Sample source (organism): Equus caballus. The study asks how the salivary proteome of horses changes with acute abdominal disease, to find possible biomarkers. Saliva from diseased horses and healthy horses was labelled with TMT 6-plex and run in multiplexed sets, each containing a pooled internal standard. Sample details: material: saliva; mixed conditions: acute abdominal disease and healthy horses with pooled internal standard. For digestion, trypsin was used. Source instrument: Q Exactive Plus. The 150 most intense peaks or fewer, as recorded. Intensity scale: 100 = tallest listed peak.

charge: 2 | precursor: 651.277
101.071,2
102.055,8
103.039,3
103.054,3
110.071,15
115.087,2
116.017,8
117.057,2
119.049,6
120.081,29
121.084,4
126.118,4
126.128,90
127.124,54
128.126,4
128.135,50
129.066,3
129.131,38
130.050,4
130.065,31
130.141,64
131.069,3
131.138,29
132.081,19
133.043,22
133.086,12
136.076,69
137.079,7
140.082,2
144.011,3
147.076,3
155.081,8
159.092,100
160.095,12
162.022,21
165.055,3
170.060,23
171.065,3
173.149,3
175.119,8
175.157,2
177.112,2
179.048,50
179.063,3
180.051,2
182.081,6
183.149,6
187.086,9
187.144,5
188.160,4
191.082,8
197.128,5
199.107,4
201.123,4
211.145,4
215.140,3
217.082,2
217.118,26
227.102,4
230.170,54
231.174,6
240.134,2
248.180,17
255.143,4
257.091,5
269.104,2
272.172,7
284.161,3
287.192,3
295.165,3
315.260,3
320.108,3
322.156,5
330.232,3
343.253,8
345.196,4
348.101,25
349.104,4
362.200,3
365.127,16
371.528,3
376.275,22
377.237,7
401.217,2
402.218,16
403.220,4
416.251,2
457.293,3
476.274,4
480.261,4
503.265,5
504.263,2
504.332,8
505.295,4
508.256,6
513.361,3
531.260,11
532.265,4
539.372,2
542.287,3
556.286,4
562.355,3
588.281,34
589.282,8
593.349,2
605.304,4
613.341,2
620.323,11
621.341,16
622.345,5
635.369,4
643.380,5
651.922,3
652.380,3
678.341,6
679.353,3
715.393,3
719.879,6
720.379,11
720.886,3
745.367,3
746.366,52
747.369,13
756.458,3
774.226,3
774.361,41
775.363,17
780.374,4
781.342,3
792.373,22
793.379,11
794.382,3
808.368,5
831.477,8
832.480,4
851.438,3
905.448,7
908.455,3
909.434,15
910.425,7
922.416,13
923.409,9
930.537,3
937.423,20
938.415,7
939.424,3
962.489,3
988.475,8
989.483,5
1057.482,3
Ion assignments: y1 +C(cam) at 179.048, y2 +W at 365.127, b1 +(tmt)-G at 287.192, b2 +D at 402.218, b3 +E at 531.260, b4 +G at 588.281, b5 +W at 774.361, b6 +Y at 937.423, a3 at 503.265, a5 at 746.366, a6 at 909.434, imm(E) at 102.055, imm(C(cam)) at 133.043, imm(Y) at 136.076, imm(W) at 159.092, whole tag at 230.170, reporter ion at 126.118, reporter ion at 126.128, reporter ion at 127.124, reporter ion at 128.126, reporter ion at 128.135, reporter ion at 129.131, reporter ion at 130.141, reporter ion at 131.138, imm(Y)+i at 137.079, imm(W)+i at 160.095, y1+i at 180.051, whole tag+i at 231.174, b2+i at 403.220, b3+i at 532.265, b4+i at 589.282, a5+i at 747.369, b5+i at 775.363
Candidate peptides:
1) (tmt)-GDEGWYWC(cam) | firm, 99%
Elemental formula: C57[13C]4H77N12[15N]O17S
Cleavages seen: 7 of 7
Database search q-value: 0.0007
Source protein: Polymeric immunoglobulin receptor (PIGR, A0A9L0T780)
Species: Equus caballus
Precursor neutral mass: 1300.539 Da
Peptide ends: one end was not made by the enzyme
Order taken from the database: none